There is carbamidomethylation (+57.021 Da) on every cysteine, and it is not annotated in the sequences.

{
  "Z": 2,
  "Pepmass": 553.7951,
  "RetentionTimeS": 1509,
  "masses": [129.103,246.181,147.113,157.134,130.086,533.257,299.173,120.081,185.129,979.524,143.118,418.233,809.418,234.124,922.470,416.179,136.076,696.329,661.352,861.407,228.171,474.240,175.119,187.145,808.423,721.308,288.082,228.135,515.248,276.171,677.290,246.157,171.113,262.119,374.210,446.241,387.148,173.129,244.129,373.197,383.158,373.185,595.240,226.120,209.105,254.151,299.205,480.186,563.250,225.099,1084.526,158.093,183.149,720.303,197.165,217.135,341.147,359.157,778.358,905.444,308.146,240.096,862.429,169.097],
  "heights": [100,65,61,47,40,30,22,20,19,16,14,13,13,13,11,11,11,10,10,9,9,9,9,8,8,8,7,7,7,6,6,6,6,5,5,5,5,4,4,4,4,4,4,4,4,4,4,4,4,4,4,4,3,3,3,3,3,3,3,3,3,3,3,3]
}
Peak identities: 120.081: immonium F, 129.103: y1-H2O, 130.086: y1-NH3, 147.113: y1, 157.134: a2, 185.129: b2, 228.135: internal-LN, 228.171: y2-H2O, 234.124: internal-NF-CO, 244.129: internal-KN[Deamidated], 246.181: y2, 262.119: internal-NF, 276.171: internal-FK, 288.082: internal-N[Deamidated]GD, 299.173: b3, 416.179: internal-KN[Deamidated]GD, 418.233: y4, 446.241: b4, 515.248: y5-H2O, 533.257: y5, 661.352: y6, 808.423: y7, 861.407: b8, 905.444: y8-NH3, 922.470: y8
Match: ALNFKN[Deamidated]GDVK
Est. probability: 99%
Alternative assignments: -
Modified residues: deamidation on N6
Formula: C49H79N13O16
Monoisotopic mass: 1105.5768 Da
Error: -1.0 ppm
Matched intensity: 71%
Bond coverage: 7 of 9
Order taken from the database: A1-L2, G7-D8

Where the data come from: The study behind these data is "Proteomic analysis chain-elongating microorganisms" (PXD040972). Sample details: organism: Clostridium kluyveri-dominated enrichment culture; material: cell pellet; medium: mineral medium. The protein sample was treated with trypsin for digestion. For these measurements the instrument was Q Exactive and fragmentation was done by HCD.